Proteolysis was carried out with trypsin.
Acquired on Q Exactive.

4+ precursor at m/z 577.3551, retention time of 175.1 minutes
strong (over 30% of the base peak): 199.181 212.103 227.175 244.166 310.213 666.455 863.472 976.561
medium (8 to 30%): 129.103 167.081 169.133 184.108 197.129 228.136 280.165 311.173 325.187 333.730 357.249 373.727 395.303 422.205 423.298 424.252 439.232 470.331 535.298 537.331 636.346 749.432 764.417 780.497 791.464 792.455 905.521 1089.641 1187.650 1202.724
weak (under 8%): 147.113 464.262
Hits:
1. LLAGVTIAHGGVLPNINPVLLPK (prob. 0.90)
Elemental formula: C108H184N28O27 | Intensity explained: 73% | Bonds covered: 9 of 22 | Observed mass: 2305.391 Da
Ion assignments:
a2 199.181
y6 666.455
internal PN 212.103
y2 244.166
b2 227.175
internal VLP 310.213
b12 1089.641
b13 1202.724
y7 780.497
internal PV 197.129
internal VLPN 424.252
y6++ 333.730
internal PVLL 423.298
y3 357.249
internal NPV 311.173
internal PN-CO 184.108
internal PV-CO 169.133
y4 470.331
y1-H2O 129.103
internal NI 228.136
internal LPN 325.187
internal PNIN 439.232
y1 147.113